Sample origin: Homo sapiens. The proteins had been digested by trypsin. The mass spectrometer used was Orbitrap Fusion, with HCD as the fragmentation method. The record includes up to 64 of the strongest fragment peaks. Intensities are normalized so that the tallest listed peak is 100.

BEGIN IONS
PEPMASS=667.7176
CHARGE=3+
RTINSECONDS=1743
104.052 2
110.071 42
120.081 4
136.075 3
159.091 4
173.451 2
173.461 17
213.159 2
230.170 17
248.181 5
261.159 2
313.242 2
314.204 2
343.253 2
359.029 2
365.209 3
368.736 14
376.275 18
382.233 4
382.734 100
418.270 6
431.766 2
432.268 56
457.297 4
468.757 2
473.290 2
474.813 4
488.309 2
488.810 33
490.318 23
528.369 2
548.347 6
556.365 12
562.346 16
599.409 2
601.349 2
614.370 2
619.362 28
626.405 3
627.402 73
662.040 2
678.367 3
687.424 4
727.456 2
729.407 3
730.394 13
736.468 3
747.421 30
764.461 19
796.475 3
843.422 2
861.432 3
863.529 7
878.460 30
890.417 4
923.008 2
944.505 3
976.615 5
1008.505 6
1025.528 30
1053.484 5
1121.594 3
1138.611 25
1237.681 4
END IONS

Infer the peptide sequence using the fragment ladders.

The 3+ precursor at m/z 667.7176 corresponds to a neutral mass of 2000.131 Da.

y ladder, read from the C-terminal end, beginning with water plus a proton (19.018):
y1 376.275: +357.257 = K(+229.16)
y2 490.318: +114.043 = N
y3 619.362: +129.044 = E
y4 747.421: +128.059 = Q
y5 878.460: +131.039 = M
y6 1025.528: +147.068 = F
y7 1138.611: +113.083 = L/I
y8 1237.681: +99.070 = V
Mass difference, last y ion to MH+: 763.46 = residues left unassigned

b series, read from the N-terminus, starting from a proton (1.007):
b1 343.253: +342.246 = L/I with the terminal +229.16
b2 457.297: +114.044 = N
b3 556.365: +99.068 = V
b4 627.402: +71.037 = A
b5 764.461: +137.059 = H
b6 863.529: +99.068 = V
b7 976.615: +113.086 = L/I

[TMT6plex]-LNVAHVLFMQENK[TMT6plex] is the matched peptide, and its calculated mass is 2000.128 Da. The mass differences alone cannot distinguish L from I.

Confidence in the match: 99%
Ion assignments: 104.052 [Imm-M]; 110.071 [Imm-H]; 120.081 [Imm-F]; 213.159 [int VL]; 230.170 [intact tag]; 261.159 [int LF]; 343.253 [b1]; 365.209 [y4-H2O²⁺]; 376.275 [y1]; 382.734 [b5²⁺]; 432.268 [b6²⁺]; 457.297 [b2]; 473.290 [y2-NH3]; 488.810 [b7²⁺]; 490.318 [y2]; 528.369 [a3]; 556.365 [b3]; 562.346 [b8²⁺]; 599.409 [a4]; 601.349 [y3-H2O]; 619.362 [y3]; 627.402 [b4]; 662.040 [p-NH3³⁺]; 729.407 [y4-H2O]; 730.394 [y4-NH3]; 736.468 [a5]; 747.421 [y4]; 764.461 [b5]; 861.432 [y5-NH3]; 863.529 [b6]; 878.460 [y5]; 976.615 [b7]; 1008.505 [y6-NH3]; 1025.528 [y6]; 1121.594 [y7-NH3]; 1138.611 [y7]; 1237.681 [y8]